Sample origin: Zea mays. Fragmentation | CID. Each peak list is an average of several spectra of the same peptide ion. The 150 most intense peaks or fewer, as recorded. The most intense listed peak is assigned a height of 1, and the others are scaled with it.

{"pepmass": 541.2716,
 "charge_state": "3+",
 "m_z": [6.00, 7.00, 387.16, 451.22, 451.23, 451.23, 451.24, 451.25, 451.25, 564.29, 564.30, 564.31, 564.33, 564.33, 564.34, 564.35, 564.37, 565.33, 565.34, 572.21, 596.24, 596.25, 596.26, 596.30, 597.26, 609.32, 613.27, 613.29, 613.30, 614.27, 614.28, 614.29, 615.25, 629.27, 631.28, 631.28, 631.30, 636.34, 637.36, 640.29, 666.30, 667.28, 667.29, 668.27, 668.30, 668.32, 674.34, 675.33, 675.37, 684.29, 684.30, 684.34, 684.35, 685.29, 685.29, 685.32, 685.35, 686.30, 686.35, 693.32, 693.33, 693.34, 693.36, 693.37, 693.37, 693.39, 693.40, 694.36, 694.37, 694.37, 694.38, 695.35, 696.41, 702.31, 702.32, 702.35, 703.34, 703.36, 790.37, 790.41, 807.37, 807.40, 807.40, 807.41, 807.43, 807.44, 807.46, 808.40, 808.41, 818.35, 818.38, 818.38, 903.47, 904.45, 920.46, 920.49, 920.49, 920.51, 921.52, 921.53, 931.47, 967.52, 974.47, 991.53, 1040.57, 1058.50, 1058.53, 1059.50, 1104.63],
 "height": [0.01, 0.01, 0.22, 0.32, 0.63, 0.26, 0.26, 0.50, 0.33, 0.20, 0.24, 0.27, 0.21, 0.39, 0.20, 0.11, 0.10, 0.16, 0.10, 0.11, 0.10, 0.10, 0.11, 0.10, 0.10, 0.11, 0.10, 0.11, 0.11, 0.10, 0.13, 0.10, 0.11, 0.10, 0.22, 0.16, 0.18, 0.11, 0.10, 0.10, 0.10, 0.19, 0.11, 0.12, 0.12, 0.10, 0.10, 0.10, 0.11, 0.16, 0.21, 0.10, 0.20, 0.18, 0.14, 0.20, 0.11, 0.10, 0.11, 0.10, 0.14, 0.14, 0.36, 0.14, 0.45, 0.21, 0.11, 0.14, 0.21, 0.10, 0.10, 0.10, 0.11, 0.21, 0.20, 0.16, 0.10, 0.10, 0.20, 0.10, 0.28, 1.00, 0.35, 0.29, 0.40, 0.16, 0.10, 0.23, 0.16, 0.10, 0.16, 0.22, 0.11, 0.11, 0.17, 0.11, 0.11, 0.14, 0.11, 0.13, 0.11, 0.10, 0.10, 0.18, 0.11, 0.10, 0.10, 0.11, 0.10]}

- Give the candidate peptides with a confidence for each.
  1) SNGQMLAINEIFER | 0.99

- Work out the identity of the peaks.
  [(387.16, "b4"), (451.23, "y3"), (564.31, "y4"), (609.32, "y10-H2O^2"), (613.27, "b6-H2O"), (614.27, "b6-NH3"), (631.28, "b6"), (674.34, "a7"), (675.33, "y5-H2O"), (684.30, "b7-H2O"), (685.29, "b7-NH3"), (693.36, "y5"), (702.32, "b7"), (702.35, "y12-NH3^2"), (790.37, "y6-NH3"), (807.40, "y6"), (903.47, "y7-NH3"), (920.49, "y7"), (974.47, "y8-NH3"), (991.53, "y8"), (1058.50, "b10"), (1059.50, "b10+i"), (1104.63, "y9")]

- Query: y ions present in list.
  y3, y4, y5, y6, y7, y8 and y9.

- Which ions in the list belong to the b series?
  b4, b6, b7 and b10.